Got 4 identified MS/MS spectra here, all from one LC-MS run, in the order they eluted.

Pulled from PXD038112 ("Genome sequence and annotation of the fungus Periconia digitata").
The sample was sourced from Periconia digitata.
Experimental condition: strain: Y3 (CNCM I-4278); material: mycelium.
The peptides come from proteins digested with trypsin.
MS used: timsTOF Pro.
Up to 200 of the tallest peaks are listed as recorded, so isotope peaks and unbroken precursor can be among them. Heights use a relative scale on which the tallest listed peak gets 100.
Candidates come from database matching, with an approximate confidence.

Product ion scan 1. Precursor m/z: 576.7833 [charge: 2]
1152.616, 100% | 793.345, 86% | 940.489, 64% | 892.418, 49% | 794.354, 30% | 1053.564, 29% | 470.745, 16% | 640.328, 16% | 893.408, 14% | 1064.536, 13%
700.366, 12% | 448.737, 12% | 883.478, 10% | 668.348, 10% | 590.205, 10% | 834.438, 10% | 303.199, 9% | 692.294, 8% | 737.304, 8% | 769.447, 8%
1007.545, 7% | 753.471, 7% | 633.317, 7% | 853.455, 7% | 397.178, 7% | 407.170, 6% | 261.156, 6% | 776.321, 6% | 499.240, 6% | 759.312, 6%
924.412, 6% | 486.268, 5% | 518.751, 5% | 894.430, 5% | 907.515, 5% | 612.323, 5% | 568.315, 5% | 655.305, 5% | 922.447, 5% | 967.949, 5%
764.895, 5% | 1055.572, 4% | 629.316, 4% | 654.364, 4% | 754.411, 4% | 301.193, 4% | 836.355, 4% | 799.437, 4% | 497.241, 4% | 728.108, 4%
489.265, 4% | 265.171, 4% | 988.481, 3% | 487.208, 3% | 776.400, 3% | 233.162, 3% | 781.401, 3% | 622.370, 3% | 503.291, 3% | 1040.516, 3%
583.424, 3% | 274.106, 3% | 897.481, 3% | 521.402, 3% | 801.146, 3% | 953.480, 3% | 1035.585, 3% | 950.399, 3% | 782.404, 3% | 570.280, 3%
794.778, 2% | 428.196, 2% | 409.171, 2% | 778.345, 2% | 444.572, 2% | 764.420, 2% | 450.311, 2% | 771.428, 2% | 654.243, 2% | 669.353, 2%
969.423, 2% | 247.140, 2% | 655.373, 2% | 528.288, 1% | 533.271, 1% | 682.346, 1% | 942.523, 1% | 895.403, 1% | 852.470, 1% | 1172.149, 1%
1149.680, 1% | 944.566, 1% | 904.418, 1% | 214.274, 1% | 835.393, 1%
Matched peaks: a2 = 233.162, b2 = 261.156, y3 = 303.199, y8 2+ = 397.178, int FVC[+57.0215] = 407.170, y5 = 489.265, y7 = 633.317, y8-NH3 = 776.321, y8 = 793.345, y8 13C = 794.354, y9 = 892.418
First choice: LFVC[+57.0215]GSGEVGK 0.95

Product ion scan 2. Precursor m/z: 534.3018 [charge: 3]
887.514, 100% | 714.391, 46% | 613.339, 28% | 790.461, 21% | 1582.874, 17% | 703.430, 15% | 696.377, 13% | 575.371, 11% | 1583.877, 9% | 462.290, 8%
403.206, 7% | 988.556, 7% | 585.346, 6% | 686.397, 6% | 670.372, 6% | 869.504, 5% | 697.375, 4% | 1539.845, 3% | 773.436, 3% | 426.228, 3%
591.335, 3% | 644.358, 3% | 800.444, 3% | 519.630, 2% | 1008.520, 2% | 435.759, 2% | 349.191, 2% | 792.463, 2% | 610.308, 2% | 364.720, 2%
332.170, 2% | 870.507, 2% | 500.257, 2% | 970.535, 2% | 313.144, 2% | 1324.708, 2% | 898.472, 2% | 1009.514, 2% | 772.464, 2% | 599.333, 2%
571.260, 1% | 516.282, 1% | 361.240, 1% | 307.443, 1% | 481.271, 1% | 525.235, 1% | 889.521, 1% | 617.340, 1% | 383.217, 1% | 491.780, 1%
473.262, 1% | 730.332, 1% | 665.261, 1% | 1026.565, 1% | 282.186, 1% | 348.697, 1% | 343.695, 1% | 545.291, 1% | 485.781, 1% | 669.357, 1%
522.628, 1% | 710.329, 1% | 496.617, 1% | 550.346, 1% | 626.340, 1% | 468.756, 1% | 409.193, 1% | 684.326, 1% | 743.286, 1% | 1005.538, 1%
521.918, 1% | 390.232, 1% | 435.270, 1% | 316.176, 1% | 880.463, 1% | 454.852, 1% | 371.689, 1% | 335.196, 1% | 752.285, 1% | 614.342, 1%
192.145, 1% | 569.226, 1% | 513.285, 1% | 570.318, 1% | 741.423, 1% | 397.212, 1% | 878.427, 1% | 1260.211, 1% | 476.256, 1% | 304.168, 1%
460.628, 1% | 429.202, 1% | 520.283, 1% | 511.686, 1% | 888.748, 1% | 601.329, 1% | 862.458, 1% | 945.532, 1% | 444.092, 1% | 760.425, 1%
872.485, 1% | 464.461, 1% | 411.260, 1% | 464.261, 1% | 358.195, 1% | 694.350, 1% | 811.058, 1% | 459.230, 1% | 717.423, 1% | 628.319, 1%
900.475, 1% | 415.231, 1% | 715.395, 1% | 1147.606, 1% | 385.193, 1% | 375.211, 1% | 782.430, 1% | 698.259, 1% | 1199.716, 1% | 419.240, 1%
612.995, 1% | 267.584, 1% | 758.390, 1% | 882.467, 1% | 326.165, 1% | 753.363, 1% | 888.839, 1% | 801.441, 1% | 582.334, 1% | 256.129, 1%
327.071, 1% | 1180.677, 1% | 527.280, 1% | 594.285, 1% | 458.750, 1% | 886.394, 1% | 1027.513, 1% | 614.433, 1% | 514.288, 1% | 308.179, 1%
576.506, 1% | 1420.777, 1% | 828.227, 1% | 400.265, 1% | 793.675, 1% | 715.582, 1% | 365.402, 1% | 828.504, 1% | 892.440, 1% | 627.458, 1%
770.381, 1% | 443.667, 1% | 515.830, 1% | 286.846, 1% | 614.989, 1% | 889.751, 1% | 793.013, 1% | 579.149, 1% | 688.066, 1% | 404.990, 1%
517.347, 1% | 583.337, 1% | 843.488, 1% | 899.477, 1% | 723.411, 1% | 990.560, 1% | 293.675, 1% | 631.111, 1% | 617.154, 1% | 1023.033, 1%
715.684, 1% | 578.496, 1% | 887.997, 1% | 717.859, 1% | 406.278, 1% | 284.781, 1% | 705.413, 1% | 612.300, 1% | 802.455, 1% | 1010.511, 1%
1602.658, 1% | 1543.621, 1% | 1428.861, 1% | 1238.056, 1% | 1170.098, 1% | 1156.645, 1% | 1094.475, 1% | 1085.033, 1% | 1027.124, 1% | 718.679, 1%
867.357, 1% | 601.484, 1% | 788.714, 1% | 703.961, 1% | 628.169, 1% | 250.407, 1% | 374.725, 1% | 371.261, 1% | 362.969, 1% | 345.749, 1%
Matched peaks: b3 = 332.170, b7-H2O 2+ = 348.697, y3 = 361.240, a4 = 375.211, b4-H2O = 385.193, b8-H2O 2+ = 397.212, b4 = 403.206, int HAPL = 419.240, y4 = 462.290, y9-H2O 2+ = 485.781, b5 = 500.257, int PSQIT = 527.280, b11 2+ = 570.318, y5 = 575.371, a6 = 585.346, y11-NH3 2+ = 591.335, b6 = 613.339, b6 13C = 614.342, int PHAPLT = 617.340, y6-NH3 = 686.397, b7-H2O = 696.377, b7-H2O 13C = 697.375, y6 = 703.430, b7 = 714.391, b7 13C = 715.395, y7-NH3 = 773.436, y7 = 790.461, y8-H2O = 869.504, y8-H2O 13C = 870.507, b9-H2O = 880.463, y8 = 887.514, b9 = 898.472, b9 13C = 899.477, y9 = 988.556, b10-H2O = 1008.520, y11-H2O = 1180.677
First choice: PPHAPLTPSQITTIK 0.99

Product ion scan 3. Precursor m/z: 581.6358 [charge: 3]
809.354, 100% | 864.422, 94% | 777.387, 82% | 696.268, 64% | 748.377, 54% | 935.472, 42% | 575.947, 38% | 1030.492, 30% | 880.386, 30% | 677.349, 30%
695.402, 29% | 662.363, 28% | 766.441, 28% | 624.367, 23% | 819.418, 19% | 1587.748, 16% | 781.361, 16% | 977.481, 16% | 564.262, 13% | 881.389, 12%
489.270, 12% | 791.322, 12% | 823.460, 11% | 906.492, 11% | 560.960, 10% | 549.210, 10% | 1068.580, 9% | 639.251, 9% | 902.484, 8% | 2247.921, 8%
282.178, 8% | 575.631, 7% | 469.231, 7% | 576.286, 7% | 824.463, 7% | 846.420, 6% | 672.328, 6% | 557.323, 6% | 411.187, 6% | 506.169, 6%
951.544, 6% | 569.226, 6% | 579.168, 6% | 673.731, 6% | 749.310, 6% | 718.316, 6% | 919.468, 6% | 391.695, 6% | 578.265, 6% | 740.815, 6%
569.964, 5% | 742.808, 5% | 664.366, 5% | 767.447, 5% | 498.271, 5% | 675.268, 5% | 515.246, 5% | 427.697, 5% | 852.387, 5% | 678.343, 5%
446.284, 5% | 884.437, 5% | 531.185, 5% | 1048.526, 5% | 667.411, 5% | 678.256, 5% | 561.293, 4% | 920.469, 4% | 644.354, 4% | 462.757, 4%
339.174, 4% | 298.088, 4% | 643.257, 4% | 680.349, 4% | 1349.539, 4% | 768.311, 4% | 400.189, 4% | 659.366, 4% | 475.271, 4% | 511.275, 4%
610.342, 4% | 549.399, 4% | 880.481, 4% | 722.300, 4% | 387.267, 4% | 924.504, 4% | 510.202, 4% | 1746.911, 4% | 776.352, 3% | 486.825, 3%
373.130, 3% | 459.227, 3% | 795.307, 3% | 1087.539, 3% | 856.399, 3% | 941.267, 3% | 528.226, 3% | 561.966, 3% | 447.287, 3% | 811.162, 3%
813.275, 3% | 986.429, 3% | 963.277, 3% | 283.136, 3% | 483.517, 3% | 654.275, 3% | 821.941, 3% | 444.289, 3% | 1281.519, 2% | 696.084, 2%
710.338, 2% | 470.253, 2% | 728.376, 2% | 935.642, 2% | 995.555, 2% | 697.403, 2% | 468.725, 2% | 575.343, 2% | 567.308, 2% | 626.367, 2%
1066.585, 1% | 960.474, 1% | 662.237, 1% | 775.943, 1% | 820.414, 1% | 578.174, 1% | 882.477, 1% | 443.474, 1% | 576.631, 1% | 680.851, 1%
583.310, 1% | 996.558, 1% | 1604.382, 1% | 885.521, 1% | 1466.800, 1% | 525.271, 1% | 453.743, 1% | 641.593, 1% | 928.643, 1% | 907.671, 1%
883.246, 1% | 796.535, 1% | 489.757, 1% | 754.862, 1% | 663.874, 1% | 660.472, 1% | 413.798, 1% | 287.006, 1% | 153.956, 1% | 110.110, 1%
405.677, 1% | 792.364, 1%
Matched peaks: int PLA = 282.178, b3-H2O = 283.136, y6 2+ = 339.174, b10 2+ = 462.757, b11-H2O 2+ = 489.270, b11-NH3 2+ = 489.757, b11 2+ = 498.271, y5 = 564.262, b6 = 624.367, a7 = 667.411, y6 = 677.349, b7 = 695.402, y7 = 748.377, b8 = 766.441, b8 13C = 767.447, y8 = 819.418, y8 13C = 820.414, b9 = 823.460, b9 13C = 824.463, b10-H2O = 906.492, b10 = 924.504, y10 = 977.481, b11 = 995.555, b11 13C = 996.558, y11 = 1048.526, b12 = 1066.585
First choice: KGDLPLAAGTAALDQSSK 0.90
Likely interfering peptide: GHWEEGLASDSESIVK (3+), giving b4 = 510.202, b5 = 639.251, y6 = 662.363, b6 = 696.268, y7 = 777.387, b7 = 809.354, y8 = 864.422, b8 = 880.386

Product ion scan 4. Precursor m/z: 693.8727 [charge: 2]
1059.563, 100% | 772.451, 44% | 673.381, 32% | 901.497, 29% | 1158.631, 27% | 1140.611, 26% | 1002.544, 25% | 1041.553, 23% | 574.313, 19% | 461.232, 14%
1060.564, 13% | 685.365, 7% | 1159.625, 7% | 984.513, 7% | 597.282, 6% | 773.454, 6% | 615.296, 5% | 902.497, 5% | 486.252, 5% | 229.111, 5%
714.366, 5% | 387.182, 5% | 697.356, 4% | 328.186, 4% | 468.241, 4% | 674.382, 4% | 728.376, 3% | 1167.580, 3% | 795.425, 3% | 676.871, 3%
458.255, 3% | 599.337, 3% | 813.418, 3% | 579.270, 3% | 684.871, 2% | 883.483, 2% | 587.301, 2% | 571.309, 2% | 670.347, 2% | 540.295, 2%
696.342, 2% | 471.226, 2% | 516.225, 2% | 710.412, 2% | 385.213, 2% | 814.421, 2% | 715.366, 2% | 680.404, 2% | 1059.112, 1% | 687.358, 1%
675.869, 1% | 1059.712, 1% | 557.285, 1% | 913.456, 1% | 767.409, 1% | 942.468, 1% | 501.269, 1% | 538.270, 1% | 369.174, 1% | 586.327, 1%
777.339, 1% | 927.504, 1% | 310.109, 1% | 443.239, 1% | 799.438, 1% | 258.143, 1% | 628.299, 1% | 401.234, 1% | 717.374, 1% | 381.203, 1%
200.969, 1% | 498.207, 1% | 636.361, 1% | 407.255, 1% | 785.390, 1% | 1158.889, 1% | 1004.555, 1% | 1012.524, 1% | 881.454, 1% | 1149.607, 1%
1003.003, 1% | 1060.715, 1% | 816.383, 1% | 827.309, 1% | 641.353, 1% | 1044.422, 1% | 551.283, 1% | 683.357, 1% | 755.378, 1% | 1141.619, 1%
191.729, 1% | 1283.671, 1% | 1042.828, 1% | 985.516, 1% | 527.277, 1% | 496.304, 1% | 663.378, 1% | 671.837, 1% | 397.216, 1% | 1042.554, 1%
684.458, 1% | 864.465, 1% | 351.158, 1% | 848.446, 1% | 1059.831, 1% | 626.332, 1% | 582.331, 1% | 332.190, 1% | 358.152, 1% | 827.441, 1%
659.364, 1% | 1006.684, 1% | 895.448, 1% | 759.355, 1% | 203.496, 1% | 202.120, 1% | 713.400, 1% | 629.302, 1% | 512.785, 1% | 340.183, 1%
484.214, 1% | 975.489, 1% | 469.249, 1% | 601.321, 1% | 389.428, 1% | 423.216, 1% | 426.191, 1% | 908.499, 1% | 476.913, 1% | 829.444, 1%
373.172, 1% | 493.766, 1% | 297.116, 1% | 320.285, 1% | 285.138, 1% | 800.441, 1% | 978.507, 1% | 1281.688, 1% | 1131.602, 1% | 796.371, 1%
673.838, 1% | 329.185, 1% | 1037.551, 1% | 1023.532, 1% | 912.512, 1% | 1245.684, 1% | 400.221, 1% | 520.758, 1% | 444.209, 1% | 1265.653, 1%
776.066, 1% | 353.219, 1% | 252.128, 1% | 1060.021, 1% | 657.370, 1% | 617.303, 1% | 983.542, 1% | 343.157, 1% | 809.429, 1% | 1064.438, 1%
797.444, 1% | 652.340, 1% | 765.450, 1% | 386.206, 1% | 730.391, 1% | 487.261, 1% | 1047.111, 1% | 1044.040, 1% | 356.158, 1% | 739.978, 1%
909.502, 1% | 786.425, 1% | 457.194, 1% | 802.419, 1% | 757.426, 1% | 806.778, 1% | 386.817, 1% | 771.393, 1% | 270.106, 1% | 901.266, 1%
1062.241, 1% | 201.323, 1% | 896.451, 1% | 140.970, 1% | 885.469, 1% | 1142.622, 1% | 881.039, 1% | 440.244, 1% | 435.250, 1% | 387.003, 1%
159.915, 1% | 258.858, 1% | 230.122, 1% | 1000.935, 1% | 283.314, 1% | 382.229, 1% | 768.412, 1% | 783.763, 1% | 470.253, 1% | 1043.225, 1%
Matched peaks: y2-NH3 = 258.143, b3 = 328.186, y3 = 332.190, b4 = 385.213, y4-NH3 = 444.209, y4 = 461.232, b5-H2O = 468.241, b5-H2O 13C = 469.249, b5-H2O 13C2 = 470.253, b5 = 486.252, y5-NH3 = 557.285, y11-NH3 2+ = 571.309, y5 = 574.313, a6 = 587.301, b6-H2O = 597.282, b6 = 615.296, y12 2+ = 636.361, y6 = 673.381, y6 13C = 674.382, p-H2O 2+ = 684.871, p-NH3 2+ = 685.365, b7-H2O = 696.342, b7 = 714.366, b7 13C = 715.366, y7 = 772.451, y7 13C = 773.454, b8-H2O = 795.425, b8 = 813.418, b8 13C = 814.421, y8-H2O = 883.483, y8 = 901.497, y8 13C = 902.497, b9-H2O = 908.499, b9-H2O 13C = 909.502, y9 = 1002.544, b10-H2O = 1037.551, y10-H2O = 1041.553, y10-H2O 13C = 1042.554, y10 = 1059.563, y11-H2O = 1140.611, y11-H2O 13C = 1141.619, y11-H2O 13C2 = 1142.622, y11 = 1158.631, y11 13C = 1159.625
First choice: DLVGTEVVIEGQK 0.99